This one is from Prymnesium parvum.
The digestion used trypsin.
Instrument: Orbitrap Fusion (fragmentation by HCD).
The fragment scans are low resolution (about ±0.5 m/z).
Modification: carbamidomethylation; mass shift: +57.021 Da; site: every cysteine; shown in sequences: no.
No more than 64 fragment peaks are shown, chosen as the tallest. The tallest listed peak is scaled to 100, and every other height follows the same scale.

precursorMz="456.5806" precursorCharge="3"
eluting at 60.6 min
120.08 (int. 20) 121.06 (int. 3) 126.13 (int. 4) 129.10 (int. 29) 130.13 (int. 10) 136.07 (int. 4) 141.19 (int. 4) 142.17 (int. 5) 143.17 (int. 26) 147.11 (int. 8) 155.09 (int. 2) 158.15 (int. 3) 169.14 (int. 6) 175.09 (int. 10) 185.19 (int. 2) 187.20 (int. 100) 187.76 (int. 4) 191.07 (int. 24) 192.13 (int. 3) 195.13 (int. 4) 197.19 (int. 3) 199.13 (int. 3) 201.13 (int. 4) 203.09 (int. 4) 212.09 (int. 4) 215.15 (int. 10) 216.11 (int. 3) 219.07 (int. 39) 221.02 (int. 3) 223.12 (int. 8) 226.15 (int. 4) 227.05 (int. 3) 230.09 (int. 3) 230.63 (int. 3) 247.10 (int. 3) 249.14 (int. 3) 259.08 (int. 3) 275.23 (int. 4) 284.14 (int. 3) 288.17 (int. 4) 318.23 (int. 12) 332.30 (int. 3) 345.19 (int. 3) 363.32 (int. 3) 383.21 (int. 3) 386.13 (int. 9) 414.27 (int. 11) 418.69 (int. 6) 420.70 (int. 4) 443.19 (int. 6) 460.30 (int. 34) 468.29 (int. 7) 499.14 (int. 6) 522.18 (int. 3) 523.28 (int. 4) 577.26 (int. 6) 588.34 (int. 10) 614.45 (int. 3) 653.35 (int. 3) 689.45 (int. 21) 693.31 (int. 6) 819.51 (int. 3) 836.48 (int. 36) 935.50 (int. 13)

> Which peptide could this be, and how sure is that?
1. TLSMVFTKPSTR - 99%

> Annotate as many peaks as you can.
120.08 is imm F, 175.09 is y1, 187.20 is a2, 197.19 is b2-18, 215.15 is b2, 284.14 is b3-18, 363.32 is y3, 443.19 is y4-17, 460.30 is y4, 468.29 is y8^2, 588.34 is y5, 689.45 is y6, 836.48 is y7, 935.50 is y8